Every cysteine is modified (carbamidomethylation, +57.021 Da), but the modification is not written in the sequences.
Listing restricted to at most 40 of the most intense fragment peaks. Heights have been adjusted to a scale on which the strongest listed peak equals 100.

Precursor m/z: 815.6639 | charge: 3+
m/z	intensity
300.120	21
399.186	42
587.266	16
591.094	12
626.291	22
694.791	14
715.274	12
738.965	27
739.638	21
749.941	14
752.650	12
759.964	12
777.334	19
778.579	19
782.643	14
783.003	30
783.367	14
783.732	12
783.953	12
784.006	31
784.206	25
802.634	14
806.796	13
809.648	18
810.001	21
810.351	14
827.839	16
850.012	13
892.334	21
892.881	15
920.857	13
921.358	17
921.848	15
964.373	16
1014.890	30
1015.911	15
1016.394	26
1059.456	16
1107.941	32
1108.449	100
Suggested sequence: TESVTSGPMS[+79.9663]PEGS[+79.9663]PSKS[+79.9663]PSKK
Probability correct: 45%
Other possibilities: TESVTSGPMS[+79.9663]PEGS[+79.9663]PSKSPS[+79.9663]KK (15%); TESVTSGPMS[+79.9663]PEGSPS[+79.9663]KS[+79.9663]PSKK (10%)
These differ only in where the modification sits.
Observed mass: 2443.970 Da
Explained peaks (first sequence): 300.120 = b3-H2O, 399.186 = b4-H2O, 587.266 = b6-H2O, 626.291 = y5, 694.791 = y12(2+), 738.965 = y20(3+), 783.003 = p-H3PO4(3+), 809.648 = p-H2O(3+), 810.001 = p-NH3(3+), 892.334 = y15(2+), 920.857 = y16(2+), 921.358 = y16(2+) M+1, 964.373 = y17(2+), 1014.890 = y18(2+), 1107.941 = y20(2+)

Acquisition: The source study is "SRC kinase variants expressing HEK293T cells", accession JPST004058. The sample was obtained from Homo sapiens. Recorded for this sample: strain: HEK293T; material: cell lysate; extract: TiO2 phosphopeptide enrichment; genotype: GFP only (control). The proteins underwent trypsin digestion.